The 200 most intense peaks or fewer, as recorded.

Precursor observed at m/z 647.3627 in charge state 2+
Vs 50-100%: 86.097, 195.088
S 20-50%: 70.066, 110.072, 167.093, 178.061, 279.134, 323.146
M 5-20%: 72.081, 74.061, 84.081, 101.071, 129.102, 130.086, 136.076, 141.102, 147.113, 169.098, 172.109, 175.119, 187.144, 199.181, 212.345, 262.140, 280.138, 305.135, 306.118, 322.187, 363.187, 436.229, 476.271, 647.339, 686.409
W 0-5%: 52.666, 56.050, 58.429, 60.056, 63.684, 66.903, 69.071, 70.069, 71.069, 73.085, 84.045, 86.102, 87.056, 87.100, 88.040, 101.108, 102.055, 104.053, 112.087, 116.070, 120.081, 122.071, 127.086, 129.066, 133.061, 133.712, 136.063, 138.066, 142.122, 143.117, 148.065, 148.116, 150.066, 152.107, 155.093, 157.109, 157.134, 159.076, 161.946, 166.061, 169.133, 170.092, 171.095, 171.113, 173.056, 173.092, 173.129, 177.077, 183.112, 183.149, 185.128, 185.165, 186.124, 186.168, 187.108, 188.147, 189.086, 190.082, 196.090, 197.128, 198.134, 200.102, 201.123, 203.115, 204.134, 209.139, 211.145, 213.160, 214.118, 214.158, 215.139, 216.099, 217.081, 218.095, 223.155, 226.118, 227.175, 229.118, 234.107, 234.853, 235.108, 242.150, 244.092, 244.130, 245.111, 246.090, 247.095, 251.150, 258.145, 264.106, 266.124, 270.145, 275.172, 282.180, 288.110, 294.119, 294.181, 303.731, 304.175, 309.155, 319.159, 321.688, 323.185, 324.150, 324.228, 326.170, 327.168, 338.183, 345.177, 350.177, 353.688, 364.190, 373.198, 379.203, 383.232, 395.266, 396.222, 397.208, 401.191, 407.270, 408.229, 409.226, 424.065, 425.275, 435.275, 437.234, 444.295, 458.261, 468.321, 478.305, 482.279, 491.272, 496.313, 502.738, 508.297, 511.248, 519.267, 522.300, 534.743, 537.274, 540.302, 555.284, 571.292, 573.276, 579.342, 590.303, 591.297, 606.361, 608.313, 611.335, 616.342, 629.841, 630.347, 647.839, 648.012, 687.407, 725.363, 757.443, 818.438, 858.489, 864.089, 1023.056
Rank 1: GHQITAPLLTDK, 99%
PTMs: none
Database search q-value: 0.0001
Measured neutral mass: 1292.711 Da
Ion assignments:
| m/z | ion |
|---|---|
| 147.113 | y1 |
| 262.140 | y2 |
| 363.187 | y3 |
| 476.271 | y4 |
| 686.409 | y6 |
| 757.443 | y7 |
| 858.489 | y8 |
| 195.088 | b2 |
| 323.146 | b3 |
| 436.229 | b4 |
| 537.274 | b5 |
| 608.313 | b6 |
| 129.102 | y1-H2O |
| 130.086 | y1-NH3 |
| 244.130 | y2-H2O |
| 245.111 | y2-NH3 |
| 345.177 | y3-H2O |
| 458.261 | y4-H2O |
| 177.077 | b2-H2O |
| 305.135 | b3-H2O |
| 306.118 | b3-NH3 |
| 519.267 | b5-H2O |
| 590.303 | b6-H2O |
| 167.093 | a2 |
| 141.102 | internal-AP-CO |
| 169.098 | internal-AP |
| 173.092 | internal-TA |
| 183.149 | internal-PL-CO |
| 187.144 | internal-IT-CO |
| 189.086 | internal-TD-CO |
| 197.128 | internal-IT-H2O |
| 199.181 | internal-LL-CO |
| 211.145 | internal-PL |
| 215.139 | internal-IT |
| 217.081 | internal-TD |
| 227.175 | internal-LL |
| 242.150 | internal-QI |
| 266.124 | internal-HQ |
| 270.145 | internal-TAP |
| 282.180 | internal-APL |
| 324.228 | internal-PLL |
| 395.266 | internal-APLL |
| 425.275 | internal-PLLT |
| 540.302 | internal-PLLTD |
| 70.066 | immonium P |
| 74.061 | immonium T |
| 84.045 | immonium Q-NH3 |
| 84.081 | immonium K-NH3 |
| 86.097 | immonium L/I |
| 88.040 | immonium D |
| 101.071 | immonium Q |
| 101.108 | immonium K |
| 110.072 | immonium H |
| 71.069 | immonium P iso1 |
| 87.100 | immonium L/I iso1 |
| 148.116 | y1 iso1 |
| 188.147 | internal-IT-CO iso1 |
| 196.090 | b2 iso1 |
| 324.150 | b3 iso1 |
| 364.190 | y3 iso1 |
| 437.234 | b4 iso1 |
| 687.407 | y6 iso1 |

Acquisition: The sample was sourced from Fructobacillus tropaeoli. Sample details: strain: CRL 2034; material: cell-free extract; medium: MRSf; time: 24 h growth; extract: size-exclusion chromatography selenium peak fraction, trypsin digest. Proteins were cut into peptides with trypsin. Acquisition details: instrument Q Exactive HF, fragmentation HCD.